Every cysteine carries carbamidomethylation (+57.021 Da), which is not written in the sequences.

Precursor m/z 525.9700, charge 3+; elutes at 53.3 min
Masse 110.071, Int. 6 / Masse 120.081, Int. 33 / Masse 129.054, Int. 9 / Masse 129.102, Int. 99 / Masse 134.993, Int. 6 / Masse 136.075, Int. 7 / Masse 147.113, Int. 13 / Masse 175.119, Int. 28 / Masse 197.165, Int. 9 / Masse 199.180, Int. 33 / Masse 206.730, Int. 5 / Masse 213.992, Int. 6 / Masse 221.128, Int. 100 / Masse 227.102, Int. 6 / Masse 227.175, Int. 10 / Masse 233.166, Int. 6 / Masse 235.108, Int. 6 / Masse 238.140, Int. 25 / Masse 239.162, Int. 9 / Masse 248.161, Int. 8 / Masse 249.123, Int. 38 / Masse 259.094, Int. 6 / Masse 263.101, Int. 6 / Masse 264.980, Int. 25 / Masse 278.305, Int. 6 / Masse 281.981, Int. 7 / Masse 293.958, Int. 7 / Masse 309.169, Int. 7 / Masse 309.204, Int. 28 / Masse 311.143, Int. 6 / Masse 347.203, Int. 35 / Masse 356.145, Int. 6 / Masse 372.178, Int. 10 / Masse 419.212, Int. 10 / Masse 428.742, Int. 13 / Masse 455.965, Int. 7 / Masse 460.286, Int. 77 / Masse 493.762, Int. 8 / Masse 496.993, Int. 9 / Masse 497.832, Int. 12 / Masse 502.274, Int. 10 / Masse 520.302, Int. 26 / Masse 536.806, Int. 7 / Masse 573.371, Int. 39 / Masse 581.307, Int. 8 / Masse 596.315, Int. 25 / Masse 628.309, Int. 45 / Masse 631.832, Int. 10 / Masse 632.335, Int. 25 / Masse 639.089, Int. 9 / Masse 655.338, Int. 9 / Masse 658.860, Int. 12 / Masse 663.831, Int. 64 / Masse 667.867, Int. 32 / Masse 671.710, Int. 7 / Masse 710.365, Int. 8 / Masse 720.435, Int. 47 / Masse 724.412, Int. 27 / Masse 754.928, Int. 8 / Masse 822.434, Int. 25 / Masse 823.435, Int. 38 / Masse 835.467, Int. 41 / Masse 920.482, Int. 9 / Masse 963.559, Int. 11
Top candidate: KIEEIKDFLLTAR (very likely)
Molecular formula: C72H122N18O21
Bonds covered: 9 of 12
Observed mass: 1574.888 Da
Order taken from the database: E3-I5, T11-A12
Peak assignments:
* 460.286 = y4
* 720.435 = y6
* 835.467 = y7
* 573.371 = y5
* 347.203 = y3
* 120.081 = immonium F
* 667.867 = y11^2+
* 175.119 = y1
* 724.412 = y12^2+
* 520.302 = precursor-NH3^3+
* 428.742 = b7^2+
* 658.860 = y11-H2O^2+
* 963.559 = y8
* 502.274 = b8^2+
* 372.178 = internal IEE
* 493.762 = b8-NH3^2+

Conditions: Sampled organism(s): Homo sapiens. The digest was prepared with trypsin. Fragmentation by HCD.